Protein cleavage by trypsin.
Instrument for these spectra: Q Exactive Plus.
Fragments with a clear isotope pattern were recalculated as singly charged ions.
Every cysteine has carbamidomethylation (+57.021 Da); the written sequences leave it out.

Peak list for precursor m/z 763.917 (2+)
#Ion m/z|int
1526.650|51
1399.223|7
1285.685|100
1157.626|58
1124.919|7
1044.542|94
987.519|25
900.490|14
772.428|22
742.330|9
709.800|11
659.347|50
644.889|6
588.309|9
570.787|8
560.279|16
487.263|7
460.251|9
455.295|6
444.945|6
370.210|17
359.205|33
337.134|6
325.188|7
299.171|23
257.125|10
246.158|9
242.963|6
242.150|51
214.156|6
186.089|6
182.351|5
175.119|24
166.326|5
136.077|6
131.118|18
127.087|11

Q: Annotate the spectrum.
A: [(175.119, "y1"), (359.205, "y3"), (487.263, "y4"), (588.309, "y5"), (659.347, "y6"), (772.428, "y7"), (900.490, "y8"), (987.519, "y9"), (1044.542, "y10"), (1157.626, "y11"), (1285.685, "y13"), (242.150, "b2"), (299.171, "b3"), (370.210, "b4"), (214.156, "a2"), (186.089, "int(QG)"), (257.125, "int(QGA)")]

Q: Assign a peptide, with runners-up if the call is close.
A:
* LQGALGSQIATQPSR [0.99]

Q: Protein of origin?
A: Penicillin-binding protein activator (ALP65_03113, A0A0G5WEJ6), residues 447 to 461 (other genes whose proteins hold it: 7).